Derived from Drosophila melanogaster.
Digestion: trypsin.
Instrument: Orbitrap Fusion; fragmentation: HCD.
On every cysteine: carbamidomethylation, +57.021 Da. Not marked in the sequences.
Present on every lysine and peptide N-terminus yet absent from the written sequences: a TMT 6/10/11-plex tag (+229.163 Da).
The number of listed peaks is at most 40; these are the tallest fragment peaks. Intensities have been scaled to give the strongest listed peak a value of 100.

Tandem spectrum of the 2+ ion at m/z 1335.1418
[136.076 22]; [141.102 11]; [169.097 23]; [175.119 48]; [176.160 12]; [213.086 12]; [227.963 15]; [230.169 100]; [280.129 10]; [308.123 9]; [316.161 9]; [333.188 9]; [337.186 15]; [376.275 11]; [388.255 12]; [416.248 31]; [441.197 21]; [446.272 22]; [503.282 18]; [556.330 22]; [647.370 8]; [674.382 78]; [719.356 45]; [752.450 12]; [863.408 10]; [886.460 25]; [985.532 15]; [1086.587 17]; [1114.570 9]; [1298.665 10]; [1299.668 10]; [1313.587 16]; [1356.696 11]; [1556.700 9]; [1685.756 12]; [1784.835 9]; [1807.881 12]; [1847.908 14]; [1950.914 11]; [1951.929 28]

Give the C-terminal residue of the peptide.
R (arginine).

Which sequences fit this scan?
WSTDGSGTYEIEEVPDVELGTR
Confidence: 0.99

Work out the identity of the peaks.
136.08 imm Y, 175.12 y1, 213.09 internal PD, 230.17 whole tag, 316.16 y3-NH3, 333.19 y3, 388.26 a1, 416.25 b1, 441.20 internal EVPD, 446.27 y4, 503.28 b2, 674.38 y6, 719.36 b4, 863.41 b6, 886.46 y8, 985.53 y9, 1114.57 y10, 1313.59 b10, 1356.70 y12, 1950.91 y18